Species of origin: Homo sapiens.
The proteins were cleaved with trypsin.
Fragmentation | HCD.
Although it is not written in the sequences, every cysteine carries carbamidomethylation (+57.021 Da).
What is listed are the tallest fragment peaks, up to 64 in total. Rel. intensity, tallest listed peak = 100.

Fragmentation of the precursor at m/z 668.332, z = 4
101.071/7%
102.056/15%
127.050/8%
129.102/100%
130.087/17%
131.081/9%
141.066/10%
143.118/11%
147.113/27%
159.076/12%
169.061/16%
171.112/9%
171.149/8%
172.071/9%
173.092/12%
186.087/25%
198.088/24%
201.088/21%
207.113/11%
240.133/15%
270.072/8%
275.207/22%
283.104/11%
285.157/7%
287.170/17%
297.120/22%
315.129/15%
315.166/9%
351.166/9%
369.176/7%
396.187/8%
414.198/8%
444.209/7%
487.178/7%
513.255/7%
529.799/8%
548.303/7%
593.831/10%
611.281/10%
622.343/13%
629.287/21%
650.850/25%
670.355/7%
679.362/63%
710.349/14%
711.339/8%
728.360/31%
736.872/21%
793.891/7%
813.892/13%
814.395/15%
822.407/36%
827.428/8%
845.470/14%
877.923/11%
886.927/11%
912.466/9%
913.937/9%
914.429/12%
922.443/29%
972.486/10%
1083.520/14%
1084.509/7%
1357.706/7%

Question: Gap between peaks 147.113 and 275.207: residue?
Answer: The spacing comes out at 128.094. That corresponds to lysine (K), residue mass 128.095.

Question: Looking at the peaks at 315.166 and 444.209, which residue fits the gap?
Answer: Gap of 129.043 observed, consistent with residue mass 129.043 for glutamate (E).

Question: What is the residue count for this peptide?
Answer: 29 residues in total.

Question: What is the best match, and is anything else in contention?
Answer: ASGVEGQVVAEGNDGGGGAGRPSLGSEKK 99%

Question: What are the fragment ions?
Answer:
- 129.102: y1-H2O
- 679.362: y15^2+
- 822.407: y18^2+
- 728.360: b8
- 922.443: y20^2+
- 147.113: y1
- 186.087: internal GQ
- 650.850: y14^2+
- 198.088: b3-H2O
- 275.207: y2
- 297.120: internal EGQ-H2O
- 736.872: y16^2+
- 201.088: internal AE
- 629.287: b7
- 287.170: a4
- 130.087: y1-NH3
- 102.056: imm(E)
- 315.129: internal EGQ
- 814.395: y18-NH3^2+ 13C
- 710.349: b8-H2O
- 845.470: y8
- 622.343: y13^2+
- 813.892: y18-NH3^2+
- 159.076: b2
- 173.092: internal AE-CO
- 886.927: y19^2+
- 877.923: y19-H2O^2+
- 143.118: internal VA-CO
- 141.066: b2-H2O
- 611.281: b7-H2O
- 593.831: y12^2+
- 315.166: b4
- 131.081: a2
- 172.071: internal GN
- 171.112: internal VA
- 913.937: y20-NH3^2+
- 529.799: y10^2+
- 414.198: internal VEGQ
- 827.428: b9
- 548.303: y5
- 444.209: b5
- 670.355: y15-H2O^2+
- 101.071: imm(Q)
- 793.891: y17^2+
- 285.157: internal GQV
- 1357.706: y15

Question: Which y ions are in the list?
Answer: y1, y2, y5, y8, y10, y12, y13, y14, y15, y16, y17, y18, y19 and y20.

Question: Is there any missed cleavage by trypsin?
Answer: Yes, 1; the enzyme did not cut after K28.

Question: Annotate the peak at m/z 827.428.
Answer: The m/z 827.428 peak is b9, meaning the first 9 residues (ASGVEGQVV), charge 1+.

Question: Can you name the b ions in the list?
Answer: b2, b4, b5, b7, b8 and b9.